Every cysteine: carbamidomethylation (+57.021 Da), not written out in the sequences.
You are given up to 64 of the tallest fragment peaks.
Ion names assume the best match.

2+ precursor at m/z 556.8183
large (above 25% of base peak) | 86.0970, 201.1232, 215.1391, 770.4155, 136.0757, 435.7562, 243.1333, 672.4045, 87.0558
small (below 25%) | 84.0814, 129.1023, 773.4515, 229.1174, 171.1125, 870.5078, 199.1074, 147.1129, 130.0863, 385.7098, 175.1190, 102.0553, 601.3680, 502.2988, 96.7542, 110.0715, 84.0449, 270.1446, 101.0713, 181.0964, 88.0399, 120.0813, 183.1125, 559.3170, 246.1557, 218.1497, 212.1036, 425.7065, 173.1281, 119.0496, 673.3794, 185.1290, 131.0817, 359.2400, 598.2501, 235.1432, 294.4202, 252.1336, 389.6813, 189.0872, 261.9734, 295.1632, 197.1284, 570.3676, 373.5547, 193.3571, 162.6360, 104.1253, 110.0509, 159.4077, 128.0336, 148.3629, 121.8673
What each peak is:
147.1129,y1
218.1497,y2
502.2988,y5
601.3680,y6
672.4045,y7
773.4515,y8
870.5078,y9
435.7562,y9^2
243.1333,b2
129.1023,y1-H2O
130.0863,y1-NH3
201.1232,y2-NH3
215.1391,a2
171.1125,int(AV)
181.0964,int(PT-H2O)
199.1074,int(PT)
252.1336,int(PTA-H2O)
270.1446,int(PTA)
84.0449,imm. E-H2O
84.0814,imm. K-NH3
86.0970,imm. L/I
87.0558,imm. N
102.0553,imm. E
Candidate: IEPTAVANVAK - almost certain
Chemical formula: C49H85N13O16
Calculated mass: 1111.6237 Da
Precursor mass error: -1.5 ppm
Cleavages seen: 7 of 10
Protein: hydroxymethylglutaryl-CoA lyase (TRIADDRAFT_61193, B3SAA4)
Residues whose order the peaks leave open: I1-E2, A7-V9

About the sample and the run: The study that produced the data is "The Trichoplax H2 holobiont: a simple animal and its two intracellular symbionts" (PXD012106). The sample was taken from Trichoplax sp. H2. Recorded for this sample: material: whole animals. Protease used: trypsin. Spectra were acquired by HCD fragmentation; the instrument was Q Exactive.